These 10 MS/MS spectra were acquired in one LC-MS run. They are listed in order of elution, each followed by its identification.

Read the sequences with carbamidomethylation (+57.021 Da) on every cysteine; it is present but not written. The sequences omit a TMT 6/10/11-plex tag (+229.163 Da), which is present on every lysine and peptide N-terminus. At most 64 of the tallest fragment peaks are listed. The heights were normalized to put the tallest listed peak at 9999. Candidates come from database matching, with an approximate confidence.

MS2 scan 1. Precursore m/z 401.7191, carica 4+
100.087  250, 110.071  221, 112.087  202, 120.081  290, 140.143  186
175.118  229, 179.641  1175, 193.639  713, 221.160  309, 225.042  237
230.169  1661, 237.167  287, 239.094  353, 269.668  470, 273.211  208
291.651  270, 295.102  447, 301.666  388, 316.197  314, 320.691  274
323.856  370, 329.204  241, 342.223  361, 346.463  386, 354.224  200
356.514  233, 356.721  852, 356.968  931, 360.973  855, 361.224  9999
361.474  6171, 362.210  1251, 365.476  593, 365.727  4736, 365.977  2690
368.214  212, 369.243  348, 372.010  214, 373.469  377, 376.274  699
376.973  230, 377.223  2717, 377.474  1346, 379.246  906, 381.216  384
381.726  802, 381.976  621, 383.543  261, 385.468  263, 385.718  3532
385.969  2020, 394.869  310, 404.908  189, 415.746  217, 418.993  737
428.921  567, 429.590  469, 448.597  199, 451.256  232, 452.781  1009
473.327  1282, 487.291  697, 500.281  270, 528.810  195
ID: RM[Oxidation]S[Phospho]FQRPK (prob. 99%)
Chemical formula: C61[13C]8H117N18[15N]2O19PS | Bond coverage: 5 of 7
Matched peaks:
Imm-R-NH3	112.087
Imm-F	120.081
b1++	193.639
intact tag	230.169
y2++	237.167
b3-H3PO4++	301.666
y1	376.274
prec-H3PO4++++	377.223
prec-H3PO4++++ M+1	377.474
y4++	379.246
prec-CH4SO++++	385.718
prec-CH4SO++++ M+1	385.969
y5++	452.781
y2	473.327
y6-H3PO4++	487.291

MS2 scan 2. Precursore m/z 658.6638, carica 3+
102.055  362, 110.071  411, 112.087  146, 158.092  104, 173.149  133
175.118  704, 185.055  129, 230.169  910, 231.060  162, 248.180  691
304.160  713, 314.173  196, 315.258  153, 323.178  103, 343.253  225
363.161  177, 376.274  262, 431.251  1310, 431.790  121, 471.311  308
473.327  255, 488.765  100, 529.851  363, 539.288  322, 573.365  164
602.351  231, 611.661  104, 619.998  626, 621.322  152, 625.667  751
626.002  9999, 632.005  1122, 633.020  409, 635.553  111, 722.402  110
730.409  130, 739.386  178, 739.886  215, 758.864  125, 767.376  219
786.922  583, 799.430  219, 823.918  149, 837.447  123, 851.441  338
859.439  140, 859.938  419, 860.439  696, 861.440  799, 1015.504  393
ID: LQMQS[Phospho]TDAKEER (prob. 95%)
Chemical formula: C73[13C]8H139N20[15N]2O30PS | Bond coverage: 9 of 11
Matched peaks:
Imm-E	102.055
Imm-R-NH3	112.087
y1-NH3	158.092
y1	175.118
intact tag	230.169
y2	304.160
a1	315.258
b1	343.253
y5++	431.251
b2	471.311
y6++	488.765
y7++	539.288
b3	602.351
prec-H3PO4+++	626.002
b9-H3PO4++	722.402
b4	730.409
y11-H3PO4++	767.376
b10-H3PO4++	786.922
b5-H3PO4	799.430
b11-H3PO4++	851.441
b7-H3PO4	1015.504

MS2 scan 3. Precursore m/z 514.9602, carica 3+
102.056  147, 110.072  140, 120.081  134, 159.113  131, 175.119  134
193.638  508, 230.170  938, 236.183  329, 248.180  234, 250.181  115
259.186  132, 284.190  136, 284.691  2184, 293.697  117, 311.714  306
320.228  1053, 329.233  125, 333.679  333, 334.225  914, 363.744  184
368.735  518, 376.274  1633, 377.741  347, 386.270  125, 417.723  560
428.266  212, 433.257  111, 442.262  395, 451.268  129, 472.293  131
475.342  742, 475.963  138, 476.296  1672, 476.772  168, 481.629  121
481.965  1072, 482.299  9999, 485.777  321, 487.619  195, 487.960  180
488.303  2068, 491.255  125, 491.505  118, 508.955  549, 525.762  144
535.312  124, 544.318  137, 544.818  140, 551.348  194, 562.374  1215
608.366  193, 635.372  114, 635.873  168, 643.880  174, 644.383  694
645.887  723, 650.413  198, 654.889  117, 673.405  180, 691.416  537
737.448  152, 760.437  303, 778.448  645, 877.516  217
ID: RLS[Phospho]VSESVK (prob. 99%)
Chemical formula: C58[13C]8H118N15[15N]2O22P | Bond coverage: 8 of 8
Matched peaks:
Imm-E	102.056
b1++	193.638
intact tag	230.170
b2++	250.181
b3-H3PO4++	284.691
b3++	333.679
b4-H3PO4++	334.225
y1	376.274
b5-H3PO4++	377.741
b1	386.270
b5-H2O++	417.723
b6-H3PO4++	442.262
y2	475.342
prec-H3PO4+++	482.299
b7-H3PO4++	485.777
b6++	491.255
prec-H2O+++	508.955
b7-H2O++	525.762
b8-H3PO4++	535.312
y3	562.374
y4-H2O	673.405
y4	691.416
y5-H2O	760.437
y5	778.448
y6	877.516

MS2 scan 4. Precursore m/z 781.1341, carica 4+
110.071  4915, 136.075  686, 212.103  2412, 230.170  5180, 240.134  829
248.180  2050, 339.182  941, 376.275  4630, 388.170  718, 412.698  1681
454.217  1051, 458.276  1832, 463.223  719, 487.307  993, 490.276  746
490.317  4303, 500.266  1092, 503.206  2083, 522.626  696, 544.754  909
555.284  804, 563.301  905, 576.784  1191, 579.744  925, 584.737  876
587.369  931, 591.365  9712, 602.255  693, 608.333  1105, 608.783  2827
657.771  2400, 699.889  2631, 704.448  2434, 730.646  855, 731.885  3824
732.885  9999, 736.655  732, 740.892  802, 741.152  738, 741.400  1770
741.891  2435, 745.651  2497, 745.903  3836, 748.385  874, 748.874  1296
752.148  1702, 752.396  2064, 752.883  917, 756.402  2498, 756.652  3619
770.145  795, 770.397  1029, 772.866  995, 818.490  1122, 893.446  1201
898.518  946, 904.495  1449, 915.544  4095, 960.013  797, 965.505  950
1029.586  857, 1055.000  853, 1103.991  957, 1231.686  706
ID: GPSHS[Phospho]M[Oxidation]TYQPAALHSTTNPNITNK (prob. 85%) / GPS[Phospho]HSM[Oxidation]TYQPAALHSTTNPNITNK (prob. 10%)
Too few site-determining ions to place the modification firmly.
Chemical formula: C125[13C]8H212N35[15N]2O45PS | Bond coverage: 11 of 23
Matched peaks, assuming the first:
Imm-H	110.071
Imm-Y	136.075
int(NP)	212.103
intact tag	230.170
int(PAA)	240.134
b5-H3PO4++	339.182
y1	376.275
b5++	388.170
b6-H3PO4++	412.698
y6++	458.276
b7-H3PO4++	463.223
int(PAALH)	490.276
y2	490.317
b7-H2O++	503.206
b8-H3PO4++	544.754
b8-H2O++	584.737
y3	591.365
b4	608.333
b9-H3PO4++	608.783
b9++	657.771
y4	704.448
y5	818.490
y6-NH3	898.518
y15++	904.495
y6	915.544
y16-NH3++	960.013
y7	1029.586
b18-H3PO4++	1055.000
b18++	1103.991
y9	1231.686

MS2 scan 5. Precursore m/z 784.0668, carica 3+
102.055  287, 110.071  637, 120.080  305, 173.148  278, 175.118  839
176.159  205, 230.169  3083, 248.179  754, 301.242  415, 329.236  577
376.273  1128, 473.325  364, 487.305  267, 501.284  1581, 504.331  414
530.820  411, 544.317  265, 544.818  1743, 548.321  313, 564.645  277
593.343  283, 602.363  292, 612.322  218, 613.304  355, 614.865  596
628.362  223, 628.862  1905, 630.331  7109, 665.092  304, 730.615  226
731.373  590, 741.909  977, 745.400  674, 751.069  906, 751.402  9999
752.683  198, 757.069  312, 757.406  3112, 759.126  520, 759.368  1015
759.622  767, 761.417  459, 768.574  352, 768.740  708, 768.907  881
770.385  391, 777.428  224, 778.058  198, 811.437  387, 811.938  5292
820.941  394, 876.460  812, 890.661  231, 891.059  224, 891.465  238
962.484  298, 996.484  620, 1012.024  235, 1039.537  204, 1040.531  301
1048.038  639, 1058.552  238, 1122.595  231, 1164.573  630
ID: VGDTEKPAPEAS[Phospho]PPNFR (prob. 99%)
Chemical formula: C95[13C]8H163N24[15N]2O34P | Bond coverage: 10 of 16
Matched peaks:
Imm-E	102.055
Imm-F	120.080
y1	175.118
intact tag	230.169
a1	301.242
b1	329.236
int(EK)	487.305
b3	501.284
b6++	544.818
b7++	593.343
y5-NH3	613.304
b8++	628.862
y5	630.331
b5	731.373
b10++	741.909
prec-H3PO4+++	751.402
y12-H3PO4++	761.417
b11-NH3++	768.907
y7-H3PO4	770.385
b11++	777.428
prec-H2O+++	778.058
b12-H3PO4++	811.938
y14-H3PO4++	876.460
y16-H3PO4++	962.484
y9-H3PO4	996.484
b16-H3PO4++	1039.537
y11-H3PO4	1164.573

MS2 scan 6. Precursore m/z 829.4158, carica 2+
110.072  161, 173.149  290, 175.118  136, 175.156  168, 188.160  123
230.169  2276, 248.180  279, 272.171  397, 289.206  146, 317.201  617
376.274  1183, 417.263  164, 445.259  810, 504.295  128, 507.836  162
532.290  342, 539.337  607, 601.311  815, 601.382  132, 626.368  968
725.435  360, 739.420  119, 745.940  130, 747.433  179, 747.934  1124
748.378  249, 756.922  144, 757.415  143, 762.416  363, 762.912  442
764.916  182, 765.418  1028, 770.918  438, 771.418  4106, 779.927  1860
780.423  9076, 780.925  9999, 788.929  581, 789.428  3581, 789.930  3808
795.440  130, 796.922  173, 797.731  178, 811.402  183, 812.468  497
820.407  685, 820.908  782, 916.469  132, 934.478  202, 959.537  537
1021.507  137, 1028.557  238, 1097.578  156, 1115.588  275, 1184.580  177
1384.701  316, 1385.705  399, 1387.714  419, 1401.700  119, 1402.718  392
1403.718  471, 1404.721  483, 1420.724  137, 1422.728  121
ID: SQSS[Phospho]FSVSYK (prob. 98%)
Chemical formula: C65[13C]8H115N14[15N]2O25P | Bond coverage: 9 of 9
Matched peaks:
intact tag	230.169
a1	289.206
b1	317.201
y1	376.274
a2	417.263
b2	445.259
a3	504.295
b3	532.290
y2	539.337
b4-H3PO4	601.311
y3	626.368
y4	725.435
b5-H3PO4	748.378
prec-H3PO4++	780.423
prec-H3PO4++ M+1	780.925
y5-NH3	795.440
y5	812.468
prec-H2O++	820.407
prec-H2O++ M+1	820.908
b7-H3PO4	934.478
y6	959.537
b8-H3PO4	1021.507
y7-H3PO4	1028.557
y8-H3PO4	1115.588
b9-H3PO4	1184.580

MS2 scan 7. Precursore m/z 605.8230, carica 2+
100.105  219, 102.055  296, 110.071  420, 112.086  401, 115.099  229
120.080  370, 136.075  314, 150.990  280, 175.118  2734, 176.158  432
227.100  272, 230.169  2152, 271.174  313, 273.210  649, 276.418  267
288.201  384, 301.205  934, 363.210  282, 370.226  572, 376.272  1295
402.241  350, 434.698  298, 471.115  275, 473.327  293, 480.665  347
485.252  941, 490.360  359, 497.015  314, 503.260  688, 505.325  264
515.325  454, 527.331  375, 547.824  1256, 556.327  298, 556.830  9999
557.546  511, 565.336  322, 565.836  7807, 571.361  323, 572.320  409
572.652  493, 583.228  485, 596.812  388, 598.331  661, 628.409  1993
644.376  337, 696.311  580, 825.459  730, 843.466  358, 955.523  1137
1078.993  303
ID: AS[Phospho]DLLNLR (prob. 99%)
Chemical formula: C46[13C]4H89N13[15N]O18P | Bond coverage: 6 of 7
Matched peaks:
Imm-R-NH3	112.086
y1	175.118
intact tag	230.169
y2-NH3	271.174
a1	273.210
y2	288.201
b1	301.205
b2-H3PO4	370.226
y3	402.241
b3-H3PO4	485.252
y4	515.325
prec-H3PO4++	556.830
b3	583.228
prec-H2O++	596.812
b4-H3PO4	598.331
y5	628.409
b4	696.311
b6-H3PO4	825.459

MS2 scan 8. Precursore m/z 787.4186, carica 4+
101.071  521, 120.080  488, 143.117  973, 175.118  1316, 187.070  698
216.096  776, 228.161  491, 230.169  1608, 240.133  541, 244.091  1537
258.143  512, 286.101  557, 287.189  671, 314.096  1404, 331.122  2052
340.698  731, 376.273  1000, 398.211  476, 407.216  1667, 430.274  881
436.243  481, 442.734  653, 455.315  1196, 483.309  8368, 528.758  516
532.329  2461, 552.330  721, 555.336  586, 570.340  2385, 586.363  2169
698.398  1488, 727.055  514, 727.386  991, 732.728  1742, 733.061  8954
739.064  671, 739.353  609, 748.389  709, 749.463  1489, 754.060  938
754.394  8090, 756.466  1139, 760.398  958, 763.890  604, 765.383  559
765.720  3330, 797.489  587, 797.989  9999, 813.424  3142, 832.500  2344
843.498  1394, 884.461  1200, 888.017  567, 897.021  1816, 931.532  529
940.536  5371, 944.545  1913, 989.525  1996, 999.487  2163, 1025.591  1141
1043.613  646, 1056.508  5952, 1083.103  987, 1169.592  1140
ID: GPVSQDADGISES[Phospho]PPKVTSGLGVAALR (prob. 99%)
Chemical formula: C127[13C]8H227N34[15N]2O47P | Bond coverage: 18 of 26
Matched peaks:
Imm-Q	101.071
y1	175.118
int(DA)	187.070
int(SQ)	216.096
intact tag	230.169
int(GIS-H2O)	240.133
int(QD)	244.091
int(GIS)	258.143
b1	287.189
int(SQD)	331.122
y4	430.274
a3	455.315
b3	483.309
y14+++	532.329
b4-H2O	552.330
b4	570.340
y6	586.363
b5	698.398
y13++	749.463
y8	756.466
y14++	797.989
b6	813.424
y15-H3PO4++	832.500
y9	843.498
b7	884.461
y16-H3PO4++	897.021
y17-H3PO4++	940.536
y10	944.545
y17++	989.525
b8	999.487
y11	1043.613
b9	1056.508
y20-H3PO4++	1083.103
b10	1169.592

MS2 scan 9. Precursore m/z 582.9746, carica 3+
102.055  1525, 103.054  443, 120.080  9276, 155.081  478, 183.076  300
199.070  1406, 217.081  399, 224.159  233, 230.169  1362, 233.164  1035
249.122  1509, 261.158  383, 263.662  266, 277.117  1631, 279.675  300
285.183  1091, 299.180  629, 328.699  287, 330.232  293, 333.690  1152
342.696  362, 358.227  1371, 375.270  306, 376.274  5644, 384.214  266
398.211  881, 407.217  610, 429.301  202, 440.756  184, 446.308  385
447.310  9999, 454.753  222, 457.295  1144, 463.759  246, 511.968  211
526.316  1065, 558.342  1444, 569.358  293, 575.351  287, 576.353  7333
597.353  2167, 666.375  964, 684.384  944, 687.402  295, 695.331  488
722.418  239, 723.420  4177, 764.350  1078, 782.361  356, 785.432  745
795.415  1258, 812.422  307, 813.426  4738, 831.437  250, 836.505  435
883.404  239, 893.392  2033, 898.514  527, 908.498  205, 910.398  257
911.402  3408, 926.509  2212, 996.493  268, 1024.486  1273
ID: QVS[Phospho]ASELFEAK (prob. 99%)
Chemical formula: C69[13C]8H126N15[15N]2O26P | Bond coverage: 9 of 10
Matched peaks:
Imm-E	102.055
Imm-F	120.080
int(SE-H2O)	199.070
int(SE)	217.081
y2++	224.159
intact tag	230.169
int(LF-CO)	233.164
int(FE-CO)	249.122
int(LF)	261.158
int(FE)	277.117
y3-H2O++	279.675
a1	330.232
b1	358.227
y1	376.274
a2	429.301
y2	447.310
b2	457.295
b3-H3PO4	526.316
y3-H2O	558.342
y3	576.353
b4-H3PO4	597.353
b5-H3PO4	684.384
b4	695.331
y4	723.420
b5-H2O	764.350
b5	782.361
b6-H3PO4	813.426
y5	836.505
a6	883.404
b6-H2O	893.392
b6	911.402
b7-H3PO4	926.509
a7	996.493
b7	1024.486

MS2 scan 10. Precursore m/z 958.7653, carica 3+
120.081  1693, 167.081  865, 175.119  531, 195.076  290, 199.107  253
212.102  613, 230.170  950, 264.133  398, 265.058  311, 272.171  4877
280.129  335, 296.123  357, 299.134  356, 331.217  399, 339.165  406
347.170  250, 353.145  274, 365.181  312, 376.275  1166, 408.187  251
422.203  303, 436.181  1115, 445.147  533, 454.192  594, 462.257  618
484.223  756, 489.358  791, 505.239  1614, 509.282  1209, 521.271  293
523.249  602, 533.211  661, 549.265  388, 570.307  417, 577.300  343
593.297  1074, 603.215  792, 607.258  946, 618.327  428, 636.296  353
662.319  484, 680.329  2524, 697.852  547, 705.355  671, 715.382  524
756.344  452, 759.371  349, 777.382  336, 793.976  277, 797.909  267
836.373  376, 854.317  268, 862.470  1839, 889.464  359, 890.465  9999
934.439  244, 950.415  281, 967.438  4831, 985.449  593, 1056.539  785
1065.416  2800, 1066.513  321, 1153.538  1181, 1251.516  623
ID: TMMSPLPS[Phospho]PTGTISVPNSCPAS[Phospho]PR (prob. 95%)
Chemical formula: C112[13C]4H195N30[15N]O43P2S3 | Bond coverage: 12 of 23
Matched peaks:
y1	175.119
int(PT)	199.107
int(PN)	212.102
intact tag	230.170
int(PS[Phospho])	265.058
y2	272.171
int(PNS)	299.134
b1	331.217
b2	462.257
y9-H3PO4++	484.223
y5-H3PO4	509.282
y9++	533.211
b3	593.297
y5	607.258
b4-H2O	662.319
b4	680.329
y7-H3PO4	756.344
b5-H2O	759.371
b5	777.382
y7	854.317
a6	862.470
b6	890.465
y9-H3PO4	967.438
b8-H3PO4	1056.539
y9	1065.416
y10-H3PO4	1066.513
y11-H3PO4	1153.538
y11	1251.516

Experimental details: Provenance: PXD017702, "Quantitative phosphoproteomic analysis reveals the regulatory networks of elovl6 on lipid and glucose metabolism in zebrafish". Organism: Danio rerio. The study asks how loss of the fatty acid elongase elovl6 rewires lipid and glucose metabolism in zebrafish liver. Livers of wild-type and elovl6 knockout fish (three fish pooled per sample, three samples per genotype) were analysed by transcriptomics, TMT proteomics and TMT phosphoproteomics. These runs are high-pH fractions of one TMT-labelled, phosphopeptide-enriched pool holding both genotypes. The sample: material: liver; extract: IMAC phosphopeptide enrichment; tmt mix: wild type and elovl6 knockout livers. Proteolysis: trypsin. Tandem mass spectra were obtained on Q Exactive Plus by means of HCD fragmentation.